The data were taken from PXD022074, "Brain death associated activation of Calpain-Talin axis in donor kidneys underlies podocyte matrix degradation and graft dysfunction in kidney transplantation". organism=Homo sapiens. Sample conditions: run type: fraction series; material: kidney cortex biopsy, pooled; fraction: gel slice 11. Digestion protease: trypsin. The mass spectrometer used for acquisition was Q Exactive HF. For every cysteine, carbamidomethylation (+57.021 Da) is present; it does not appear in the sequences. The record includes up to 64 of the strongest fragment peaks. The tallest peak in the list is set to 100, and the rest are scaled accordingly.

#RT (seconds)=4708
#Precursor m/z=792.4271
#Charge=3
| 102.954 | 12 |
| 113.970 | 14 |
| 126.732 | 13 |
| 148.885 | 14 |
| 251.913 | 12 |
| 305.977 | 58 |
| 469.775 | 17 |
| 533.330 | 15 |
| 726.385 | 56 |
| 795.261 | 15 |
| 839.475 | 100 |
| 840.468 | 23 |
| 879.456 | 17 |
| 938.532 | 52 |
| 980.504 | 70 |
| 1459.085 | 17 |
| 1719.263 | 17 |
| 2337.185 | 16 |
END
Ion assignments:
533.330  y5
879.456  y8
980.504  y9
726.385  b6
839.475  b7
938.532  b8
469.775  b8^2
Putative peptide: NLRNDLLVAADSITNTMSSLVK
Conf.: strong
Not ruled out: nothing close
Theoretical neutral mass: 2374.2526 Da; Explained intensity: 61%; Bonds covered: 6 of 21; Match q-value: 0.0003